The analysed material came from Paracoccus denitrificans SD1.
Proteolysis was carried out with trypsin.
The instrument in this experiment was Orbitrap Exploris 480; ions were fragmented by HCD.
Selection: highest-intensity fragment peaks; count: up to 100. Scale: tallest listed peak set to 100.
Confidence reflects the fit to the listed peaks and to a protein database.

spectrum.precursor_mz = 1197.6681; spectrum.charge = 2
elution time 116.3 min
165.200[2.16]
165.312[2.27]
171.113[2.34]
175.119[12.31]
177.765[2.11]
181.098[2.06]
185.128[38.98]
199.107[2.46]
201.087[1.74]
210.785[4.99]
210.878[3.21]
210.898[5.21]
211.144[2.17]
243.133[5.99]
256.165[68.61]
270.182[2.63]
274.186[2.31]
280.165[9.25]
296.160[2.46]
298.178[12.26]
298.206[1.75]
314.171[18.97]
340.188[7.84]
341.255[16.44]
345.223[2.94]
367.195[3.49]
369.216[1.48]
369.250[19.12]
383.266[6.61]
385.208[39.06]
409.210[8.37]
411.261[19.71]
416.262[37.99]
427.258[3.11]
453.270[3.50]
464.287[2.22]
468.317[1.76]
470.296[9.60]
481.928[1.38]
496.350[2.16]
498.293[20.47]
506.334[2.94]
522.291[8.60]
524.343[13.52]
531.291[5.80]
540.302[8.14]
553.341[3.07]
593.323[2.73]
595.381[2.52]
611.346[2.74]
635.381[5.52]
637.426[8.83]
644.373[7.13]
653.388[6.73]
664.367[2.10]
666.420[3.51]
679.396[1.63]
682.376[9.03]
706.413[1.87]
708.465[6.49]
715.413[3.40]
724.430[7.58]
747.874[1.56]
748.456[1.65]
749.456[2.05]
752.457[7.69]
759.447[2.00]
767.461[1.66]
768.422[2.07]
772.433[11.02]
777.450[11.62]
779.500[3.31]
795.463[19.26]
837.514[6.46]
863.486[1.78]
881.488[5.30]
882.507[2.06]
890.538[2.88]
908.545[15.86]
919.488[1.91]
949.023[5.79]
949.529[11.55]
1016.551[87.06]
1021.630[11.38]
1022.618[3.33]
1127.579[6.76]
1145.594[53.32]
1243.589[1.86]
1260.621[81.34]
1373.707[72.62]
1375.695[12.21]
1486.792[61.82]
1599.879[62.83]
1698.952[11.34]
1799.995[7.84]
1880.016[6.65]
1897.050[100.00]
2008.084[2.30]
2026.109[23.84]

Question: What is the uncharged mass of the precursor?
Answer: The expression (m/z − 1.00728) × 2 evaluates to 2393.322 Da.

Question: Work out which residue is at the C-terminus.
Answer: It is arginine (R).

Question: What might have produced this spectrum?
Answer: ALAIEPTVLLLDEPFGALDAAVR
ID confidence: 99%

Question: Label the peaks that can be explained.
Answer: 175.119: y1 +R, 274.186: y2 +V, 345.223: y3 +A, 416.262: y4 +A, 531.291: y5 +D, 644.373: y6 +L, 715.413: y7 +A, 772.433: y8 +G, 1016.551: y10 +PF, 1145.594: y11 +E, 1260.621: y12 +D, 1373.707: y13 +L, 1486.792: y14 +L, 1599.879: y15 +L, 1698.952: y16 +V, 1799.995: y17 +T, 1897.050: y18 +P, 949.023: y18 2+, 185.128: b2 +AL, 256.165: b3 +A, 369.250: b4 +I, 498.293: b5 +E, 795.463: b8 +PTV, 908.545: b9 +L, 1021.630: b10 +L, 1127.579: y11-H2O, 1243.589: y12-NH3, 1880.016: y18-NH3, 2008.084: y19-H2O, 777.450: b8-H2O, 890.538: b9-H2O, 341.255: a4, 470.296: a5, 171.113: internal AV, 181.098: internal PT-H2O, 199.107: internal PT, 243.133: internal IE, 280.165: internal PTV-H2O, 296.160: internal AIE-H2O, 298.178: internal PTV, 314.171: internal AIE, 340.188: internal IEP, 411.261: internal PTVL, 427.258: internal LAIE, 524.343: internal PTVLL, 637.426: internal PTVLLL, 949.529: y18 2+ 13C

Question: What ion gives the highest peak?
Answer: The peak at m/z 1897.050 comes from y18, that is, the last 18 residues (PTVLLLDEPFGALDAAVR), charge 1+.

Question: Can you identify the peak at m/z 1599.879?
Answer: The peak at m/z 1599.879 belongs to y15, i.e. the last 15 residues (LLLDEPFGALDAAVR), charge 1+.